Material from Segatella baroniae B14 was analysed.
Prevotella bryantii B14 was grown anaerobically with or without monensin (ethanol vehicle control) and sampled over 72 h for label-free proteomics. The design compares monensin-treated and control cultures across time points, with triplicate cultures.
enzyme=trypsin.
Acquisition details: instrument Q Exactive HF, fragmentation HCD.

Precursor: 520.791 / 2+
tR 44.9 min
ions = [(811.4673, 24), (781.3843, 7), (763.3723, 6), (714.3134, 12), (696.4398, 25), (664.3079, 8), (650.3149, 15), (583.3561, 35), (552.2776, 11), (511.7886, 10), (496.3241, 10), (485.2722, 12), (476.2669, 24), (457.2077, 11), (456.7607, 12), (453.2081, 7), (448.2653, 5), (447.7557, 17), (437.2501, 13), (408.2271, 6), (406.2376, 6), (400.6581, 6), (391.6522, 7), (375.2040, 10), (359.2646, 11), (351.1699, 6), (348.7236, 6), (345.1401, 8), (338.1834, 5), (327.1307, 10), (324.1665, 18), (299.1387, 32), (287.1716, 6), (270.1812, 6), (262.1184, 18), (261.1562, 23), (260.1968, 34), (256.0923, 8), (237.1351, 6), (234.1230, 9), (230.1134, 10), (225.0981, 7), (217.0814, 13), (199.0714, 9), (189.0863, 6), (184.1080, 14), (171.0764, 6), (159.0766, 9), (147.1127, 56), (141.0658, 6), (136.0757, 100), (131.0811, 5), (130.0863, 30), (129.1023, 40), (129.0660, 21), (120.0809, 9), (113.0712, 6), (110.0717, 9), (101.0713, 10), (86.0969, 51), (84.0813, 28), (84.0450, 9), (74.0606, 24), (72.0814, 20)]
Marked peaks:
147.1127 y1 +K
260.1968 y2 +I
359.2646 y3 +V
496.3241 y4 +H
583.3561 y5 +S
696.4398 y6 +L
348.7236 y6++
811.4673 y7 +D
406.2376 y7++
456.7607 y8++ +T
485.2722 y9++ +G
129.0660 b2 +AG
230.1134 b3 +T
345.1401 b4 +D
781.3843 b8
129.1023 y1-H2O
130.0863 y1-NH3
447.7557 y8-H2O++
476.2669 y9-H2O++
327.1307 b4-H2O
664.3079 b7-H2O
763.3723 b8-H2O
101.0713 a2
511.7886 parent-H2O++
131.0811 internal GT-CO
141.0658 internal GT-H2O
159.0766 internal GT
189.0863 internal TD-CO
199.0714 internal TD-H2O
217.0814 internal TD
225.0981 internal SH
237.1351 internal HV
324.1665 internal SHV
338.1834 internal LSH
437.2501 internal LSHV
453.2081 internal DLSH
72.0814 imm V
74.0606 imm T
84.0813 imm K-NH3
86.0969 imm L/I
110.0717 imm H
Peptide call: AGTDLSHVIK, probability 99%
Mods: none | Formula: C45H77N13O15 | Monoisotopic mass: 1039.5662 Da | Bonds covered: 9 of 9 | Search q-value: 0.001 | Organism: Segatella baroniae | Precursor neutral mass: 1039.567 Da | Residues the ladder does not order: none